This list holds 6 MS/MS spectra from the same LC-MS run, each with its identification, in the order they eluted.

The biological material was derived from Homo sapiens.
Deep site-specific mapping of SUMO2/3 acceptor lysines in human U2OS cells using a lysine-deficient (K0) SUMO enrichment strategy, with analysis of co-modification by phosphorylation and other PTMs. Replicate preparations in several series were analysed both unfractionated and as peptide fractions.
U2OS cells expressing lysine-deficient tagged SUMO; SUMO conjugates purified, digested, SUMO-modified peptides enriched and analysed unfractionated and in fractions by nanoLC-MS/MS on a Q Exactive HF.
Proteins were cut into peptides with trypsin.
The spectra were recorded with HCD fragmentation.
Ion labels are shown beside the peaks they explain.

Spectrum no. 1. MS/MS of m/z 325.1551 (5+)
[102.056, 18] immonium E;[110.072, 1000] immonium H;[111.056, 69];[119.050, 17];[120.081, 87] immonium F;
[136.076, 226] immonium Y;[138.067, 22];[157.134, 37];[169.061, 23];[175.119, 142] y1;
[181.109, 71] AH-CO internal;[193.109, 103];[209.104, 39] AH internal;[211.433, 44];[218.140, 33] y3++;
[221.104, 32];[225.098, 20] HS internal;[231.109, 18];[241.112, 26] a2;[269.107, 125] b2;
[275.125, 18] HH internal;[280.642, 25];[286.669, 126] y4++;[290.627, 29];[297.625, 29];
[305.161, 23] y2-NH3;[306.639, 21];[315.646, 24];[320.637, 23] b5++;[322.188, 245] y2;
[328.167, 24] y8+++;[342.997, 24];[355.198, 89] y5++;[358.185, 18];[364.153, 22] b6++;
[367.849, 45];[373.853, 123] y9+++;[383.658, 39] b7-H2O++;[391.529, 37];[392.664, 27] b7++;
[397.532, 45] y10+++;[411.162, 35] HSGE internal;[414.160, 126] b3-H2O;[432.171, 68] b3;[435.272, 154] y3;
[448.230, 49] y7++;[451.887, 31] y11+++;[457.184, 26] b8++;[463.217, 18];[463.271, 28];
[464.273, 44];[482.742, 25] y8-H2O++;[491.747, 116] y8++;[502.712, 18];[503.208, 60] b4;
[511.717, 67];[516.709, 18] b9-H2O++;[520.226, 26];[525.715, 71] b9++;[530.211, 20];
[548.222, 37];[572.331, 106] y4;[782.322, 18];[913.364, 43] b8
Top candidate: HMYAHSGEHHLFR, 99%

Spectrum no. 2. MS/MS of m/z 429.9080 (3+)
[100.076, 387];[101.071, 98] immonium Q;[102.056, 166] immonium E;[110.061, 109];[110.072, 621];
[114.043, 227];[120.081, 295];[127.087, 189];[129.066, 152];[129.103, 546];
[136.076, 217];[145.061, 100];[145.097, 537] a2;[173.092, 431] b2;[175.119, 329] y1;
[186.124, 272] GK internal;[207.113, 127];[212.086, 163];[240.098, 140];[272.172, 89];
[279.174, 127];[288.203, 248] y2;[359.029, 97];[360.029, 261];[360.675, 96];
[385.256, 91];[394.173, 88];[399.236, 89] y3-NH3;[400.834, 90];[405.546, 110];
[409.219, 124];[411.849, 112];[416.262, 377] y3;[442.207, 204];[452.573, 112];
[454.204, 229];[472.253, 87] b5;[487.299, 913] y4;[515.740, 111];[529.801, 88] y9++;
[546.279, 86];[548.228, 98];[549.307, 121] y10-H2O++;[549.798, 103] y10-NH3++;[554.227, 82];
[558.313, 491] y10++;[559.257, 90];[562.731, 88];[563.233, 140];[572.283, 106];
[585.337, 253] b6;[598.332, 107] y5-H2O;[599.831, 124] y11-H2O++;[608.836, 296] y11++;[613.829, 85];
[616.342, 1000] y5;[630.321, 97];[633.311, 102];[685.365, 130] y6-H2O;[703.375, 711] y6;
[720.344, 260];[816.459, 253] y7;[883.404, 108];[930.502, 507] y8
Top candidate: ATGKNLSEAQLR, 99%

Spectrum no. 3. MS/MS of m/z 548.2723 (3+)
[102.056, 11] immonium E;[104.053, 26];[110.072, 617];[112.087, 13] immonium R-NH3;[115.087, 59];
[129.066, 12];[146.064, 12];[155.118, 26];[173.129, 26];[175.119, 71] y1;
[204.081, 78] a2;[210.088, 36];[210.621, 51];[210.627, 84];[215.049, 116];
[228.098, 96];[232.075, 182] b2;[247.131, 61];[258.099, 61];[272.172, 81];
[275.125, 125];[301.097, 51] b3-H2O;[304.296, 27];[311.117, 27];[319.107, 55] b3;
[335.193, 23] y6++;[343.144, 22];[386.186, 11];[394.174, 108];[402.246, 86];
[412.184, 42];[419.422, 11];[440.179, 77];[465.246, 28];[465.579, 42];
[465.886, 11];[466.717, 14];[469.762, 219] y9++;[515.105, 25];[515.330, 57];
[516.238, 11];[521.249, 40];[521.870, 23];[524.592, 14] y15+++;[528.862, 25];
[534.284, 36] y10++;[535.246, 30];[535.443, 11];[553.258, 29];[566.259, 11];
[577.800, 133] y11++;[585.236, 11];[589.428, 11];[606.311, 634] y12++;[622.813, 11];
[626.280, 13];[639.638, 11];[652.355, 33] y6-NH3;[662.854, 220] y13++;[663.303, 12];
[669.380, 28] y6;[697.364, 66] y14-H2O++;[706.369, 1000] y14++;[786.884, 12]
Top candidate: AC(+57.02)SLGSEPTAPGPSRR, 99%

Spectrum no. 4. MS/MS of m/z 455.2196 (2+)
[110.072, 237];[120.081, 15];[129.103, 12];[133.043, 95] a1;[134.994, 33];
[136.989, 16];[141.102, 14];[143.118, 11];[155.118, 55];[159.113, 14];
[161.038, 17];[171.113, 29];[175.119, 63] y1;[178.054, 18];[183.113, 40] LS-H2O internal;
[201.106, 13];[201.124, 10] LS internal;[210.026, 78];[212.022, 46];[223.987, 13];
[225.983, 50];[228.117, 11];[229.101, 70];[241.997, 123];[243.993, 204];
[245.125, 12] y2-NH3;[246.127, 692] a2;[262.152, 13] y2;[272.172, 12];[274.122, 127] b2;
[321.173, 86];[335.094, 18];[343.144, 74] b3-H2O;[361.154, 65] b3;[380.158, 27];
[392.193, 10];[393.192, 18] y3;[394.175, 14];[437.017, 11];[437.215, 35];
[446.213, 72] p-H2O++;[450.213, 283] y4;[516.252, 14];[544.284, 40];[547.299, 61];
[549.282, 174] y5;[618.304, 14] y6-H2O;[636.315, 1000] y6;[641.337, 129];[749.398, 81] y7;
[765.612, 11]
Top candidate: C(+57.02)LSVGMSR, 99%

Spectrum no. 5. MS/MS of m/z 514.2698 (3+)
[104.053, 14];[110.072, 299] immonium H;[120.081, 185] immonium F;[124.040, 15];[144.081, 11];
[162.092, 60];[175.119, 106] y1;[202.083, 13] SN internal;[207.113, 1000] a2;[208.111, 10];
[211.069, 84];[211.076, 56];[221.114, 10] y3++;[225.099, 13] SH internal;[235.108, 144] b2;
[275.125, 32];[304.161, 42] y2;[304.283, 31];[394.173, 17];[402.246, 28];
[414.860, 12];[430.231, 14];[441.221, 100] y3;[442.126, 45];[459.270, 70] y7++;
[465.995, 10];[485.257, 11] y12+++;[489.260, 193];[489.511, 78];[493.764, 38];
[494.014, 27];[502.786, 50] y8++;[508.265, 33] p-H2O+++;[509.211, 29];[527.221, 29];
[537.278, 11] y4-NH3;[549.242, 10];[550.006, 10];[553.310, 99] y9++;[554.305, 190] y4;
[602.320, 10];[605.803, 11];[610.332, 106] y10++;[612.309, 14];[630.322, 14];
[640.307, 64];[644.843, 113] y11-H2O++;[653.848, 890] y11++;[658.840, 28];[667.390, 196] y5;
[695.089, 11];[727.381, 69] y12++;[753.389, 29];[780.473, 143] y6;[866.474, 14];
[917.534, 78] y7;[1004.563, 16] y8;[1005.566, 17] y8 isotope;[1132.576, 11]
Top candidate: SFSNTSHLIIHER, 99%

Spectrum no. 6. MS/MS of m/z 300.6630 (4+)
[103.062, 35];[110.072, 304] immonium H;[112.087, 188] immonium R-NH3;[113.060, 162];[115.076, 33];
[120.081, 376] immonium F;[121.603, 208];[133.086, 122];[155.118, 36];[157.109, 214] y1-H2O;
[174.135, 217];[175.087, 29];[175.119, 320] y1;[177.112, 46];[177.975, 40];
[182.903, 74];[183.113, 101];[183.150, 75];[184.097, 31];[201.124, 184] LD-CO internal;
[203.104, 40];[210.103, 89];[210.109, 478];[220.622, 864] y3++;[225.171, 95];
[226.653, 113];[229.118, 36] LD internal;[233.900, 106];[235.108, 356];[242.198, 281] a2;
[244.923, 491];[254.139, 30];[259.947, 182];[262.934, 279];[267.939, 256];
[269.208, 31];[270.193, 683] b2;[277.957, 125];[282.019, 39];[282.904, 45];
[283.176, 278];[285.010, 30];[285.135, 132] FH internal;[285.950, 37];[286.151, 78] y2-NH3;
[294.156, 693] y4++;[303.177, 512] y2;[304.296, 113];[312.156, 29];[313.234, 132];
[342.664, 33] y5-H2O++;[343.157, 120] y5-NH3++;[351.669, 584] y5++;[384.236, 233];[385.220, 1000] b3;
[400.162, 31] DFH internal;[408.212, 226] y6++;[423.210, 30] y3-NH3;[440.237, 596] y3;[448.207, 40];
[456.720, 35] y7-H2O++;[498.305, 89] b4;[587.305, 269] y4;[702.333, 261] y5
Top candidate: RLDLDFHQR, 99%